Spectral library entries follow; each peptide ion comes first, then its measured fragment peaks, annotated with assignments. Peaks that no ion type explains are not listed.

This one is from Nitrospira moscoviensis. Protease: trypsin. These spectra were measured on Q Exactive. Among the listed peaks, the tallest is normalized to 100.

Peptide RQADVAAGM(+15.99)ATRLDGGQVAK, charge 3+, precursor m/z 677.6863
(147.113 85) <y1>
(200.140 21) <y2-H2O>
(201.123 18) <y2-NH3>
(218.150 100) <y2>
(229.119 11) <internal-LD>
(317.219 22) <y3>
(471.231 50) <b4>
(542.309 9) <a5>
(559.323 12) <y6>
(570.305 22) <b5>
(641.338 32) <b6>
(656.352 18) <prec-CH4SO³⁺>
(712.375 11) <b7>
(769.404 23) <b8>
(793.898 15) <b16²⁺>
(857.914 39) <b17²⁺>
(907.457 10) <b18²⁺>
Confidence: almost certain

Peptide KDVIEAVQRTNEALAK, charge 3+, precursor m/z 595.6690
(129.103 100) <y1-H2O>
(130.087 37) <y1-NH3>
(147.113 43) <y1>
(187.108 12) <internal-DV-CO>
(200.140 11) <y2-H2O>
(215.103 11) <internal-DV>
(215.139 9) <internal-IE-CO>
(218.150 41) <y2>
(226.119 15) <b2-H2O>
(227.103 16) <b2-NH3>
(243.134 11) <internal-IE>
(244.129 15) <b2>
(325.189 7) <b3-H2O>
(326.171 9) <b3-NH3>
(331.235 9) <y3>
(343.198 10) <b3>
(402.272 8) <y4>
(600.840 8) <y11²⁺>
(656.361 6) <b6>
(665.361 12) <y12²⁺>
(692.365 9) <b12²⁺>
(721.903 12) <y13²⁺>
(727.884 6) <b13²⁺>
(728.385 8) <b13²⁺ isotope>
(771.439 12) <y14²⁺>
(775.415 9) <b14-H2O²⁺>
(828.949 14) <y15²⁺>
Confidence: almost certain

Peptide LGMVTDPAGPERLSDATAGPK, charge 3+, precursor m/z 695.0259
(147.113 20) <y1>
(171.113 23) <b2>
(226.119 47) <internal-PAG>
(226.155 55) <y2-H2O>
(244.166 66) <y2>
(301.188 27) <y3>
(302.154 25) <b3>
(544.312 17) <y6>
(733.886 100) <y15²⁺>
(791.396 13) <y16²⁺>
(841.929 18) <y17²⁺>
(985.503 14) <y20²⁺>
Confidence: almost certain

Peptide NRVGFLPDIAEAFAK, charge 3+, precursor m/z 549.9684
(120.081 60) <immonium F>
(129.103 38) <y1-H2O>
(130.087 10) <y1-NH3>
(147.113 19) <y1>
(185.092 22) <internal-PD-CO>
(201.087 17) <internal-AE>
(213.087 85) <internal-PD>
(218.150 27) <y2>
(219.113 9) <internal-AF>
(254.126 17) <b2-NH3>
(271.152 11) <b2>
(272.124 19) <internal-AEA>
(326.172 18) <internal-LPD>
(365.219 19) <y3>
(410.214 9) <b4-NH3>
(419.193 9) <internal-AEAF>
(427.242 16) <b4>
(436.257 22) <y4>
(481.255 11) <y9²⁺>
(546.316 56) <a5>
(565.299 20) <y5>
(574.311 100) <b5>
(636.337 39) <y6>
(659.401 88) <a6>
(687.394 58) <b6>
(749.421 21) <y7>
(864.448 23) <y8>
(899.477 31) <b8>
(961.503 18) <y9>
Confidence: almost certain